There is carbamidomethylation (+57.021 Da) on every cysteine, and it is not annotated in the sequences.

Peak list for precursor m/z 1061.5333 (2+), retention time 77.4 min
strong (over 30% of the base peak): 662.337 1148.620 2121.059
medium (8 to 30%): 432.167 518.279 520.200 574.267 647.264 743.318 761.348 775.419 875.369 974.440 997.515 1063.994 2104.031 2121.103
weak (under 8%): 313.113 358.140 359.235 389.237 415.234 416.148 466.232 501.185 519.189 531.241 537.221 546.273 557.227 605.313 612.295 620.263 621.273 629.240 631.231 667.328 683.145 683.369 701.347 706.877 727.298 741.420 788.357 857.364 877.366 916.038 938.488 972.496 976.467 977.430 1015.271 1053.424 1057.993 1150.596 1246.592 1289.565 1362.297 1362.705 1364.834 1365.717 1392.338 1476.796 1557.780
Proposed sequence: MWNSQIDVPLYIGSEEIK
Reliability: 99%
Chemical formula: C96H148N22O30S
Error: +3.2 ppm
Intensity explained: 38%
Protein's organism: Flavobacterium johnsoniae
Observed mass: 2121.052 Da
Peptide ends: one end was not made by the enzyme
Assignments:
389.237	y3
432.167	b3
501.185	b4-H2O
518.279	y4
605.313	y5
629.240	b5-H2O
647.264	b5
662.337	y6
743.318	b6-NH3
775.419	y7
857.364	b7-H2O
875.369	b7
938.488	y8
974.440	b8
1148.620	y10
1362.705	y12

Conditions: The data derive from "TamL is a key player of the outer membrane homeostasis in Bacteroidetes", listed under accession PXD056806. Material from Flavobacterium johnsoniae was analysed. Peptides were produced with trypsin as the protease. The experiment used timsTOF Pro as its mass spectrometer.